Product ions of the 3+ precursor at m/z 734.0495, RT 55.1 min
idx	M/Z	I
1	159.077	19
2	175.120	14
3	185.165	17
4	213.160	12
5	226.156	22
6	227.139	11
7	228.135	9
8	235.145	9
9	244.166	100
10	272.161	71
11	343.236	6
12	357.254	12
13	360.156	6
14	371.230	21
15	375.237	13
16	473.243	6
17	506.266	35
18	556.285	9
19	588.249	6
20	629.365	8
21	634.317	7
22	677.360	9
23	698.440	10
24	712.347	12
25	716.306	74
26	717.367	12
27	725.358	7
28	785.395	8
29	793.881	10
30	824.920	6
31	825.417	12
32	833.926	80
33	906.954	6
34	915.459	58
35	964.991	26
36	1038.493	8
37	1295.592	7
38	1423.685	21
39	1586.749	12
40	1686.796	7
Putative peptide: SAIVYPTDNLRPEDEQKPK (strong, 90%)
Elemental formula: C96H154N26O33; Theoretical neutral mass: 2199.1172 Da; Explained intensity: 62%; Bond coverage: 8 of 18; Neutral mass: 2199.127 Da; Order not fixed by the main ion series: S1-A2, T7-D8, N9-D14, E15-K17, P18-K19
Fragment matches:
* 159.077 = b2
* 185.165 = internal IV-CO
* 213.160 = internal IV
* 226.156 = y2-H2O
* 227.139 = y2-NH3
* 228.135 = internal NL
* 244.166 = y2
* 272.161 = b3
* 343.236 = a4
* 371.230 = b4
* 629.365 = y5
* 677.360 = y11^2
* 785.395 = y13^2
* 824.920 = y14-H2O^2
* 825.417 = y14-NH3^2
* 833.926 = y14^2
* 915.459 = y15^2
* 964.991 = y16^2

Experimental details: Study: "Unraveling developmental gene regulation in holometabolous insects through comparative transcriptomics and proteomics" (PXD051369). Organism(s): Bombyx mori. Sample details: material: whole animal; time: pupa, day 3 post-pupation; stage: pupa. The protease here was trypsin. The mass spectrometer used was Orbitrap Exploris 480, with HCD as the fragmentation method.